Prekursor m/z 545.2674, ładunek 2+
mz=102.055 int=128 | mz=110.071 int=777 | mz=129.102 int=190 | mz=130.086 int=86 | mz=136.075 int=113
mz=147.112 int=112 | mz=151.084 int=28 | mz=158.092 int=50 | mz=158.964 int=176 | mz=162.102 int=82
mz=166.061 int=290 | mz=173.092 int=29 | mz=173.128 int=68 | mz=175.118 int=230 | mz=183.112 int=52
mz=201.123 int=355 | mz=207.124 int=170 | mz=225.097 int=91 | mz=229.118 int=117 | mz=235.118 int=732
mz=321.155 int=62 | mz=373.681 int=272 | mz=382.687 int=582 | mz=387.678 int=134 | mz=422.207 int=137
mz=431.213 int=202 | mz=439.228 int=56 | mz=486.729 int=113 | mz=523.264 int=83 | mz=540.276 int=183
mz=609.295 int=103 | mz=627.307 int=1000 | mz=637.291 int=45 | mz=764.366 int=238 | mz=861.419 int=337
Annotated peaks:
- 175.118: y1
- 439.228: y3
- 540.276: y4
- 627.307: y5
- 764.366: y6
- 382.687: y6^2
- 861.419: y7
- 431.213: y7^2
- 229.118: b2
- 158.092: y1-NH3
- 321.155: y2-NH3
- 609.295: y5-H2O
- 373.681: y6-H2O^2
- 486.729: y8-H2O^2
- 201.123: a2
- 207.124: int(PH-CO)
- 225.097: int(HS)
- 235.118: int(PH)
- 102.055: E immonium
- 110.071: H immonium
- 136.075: Y immonium
Leading candidate: VEPHSTTYR - almost certain
Theoretical neutral mass: 1088.5251 Da | Error: -4.4 ppm | Explained intensity: 80% | Protein match: Coagulation factor XIII B chain (F13b, B1H260) | Residues: 285-293 | Observed mass: 1088.520 Da | Order taken from the database: V1-E2, T7-Y8

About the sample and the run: The sample is from Rattus norvegicus. Sample conditions: method: nanoLC-MS/MS, data-dependent acquisition, label-free. Digestion protease: trypsin.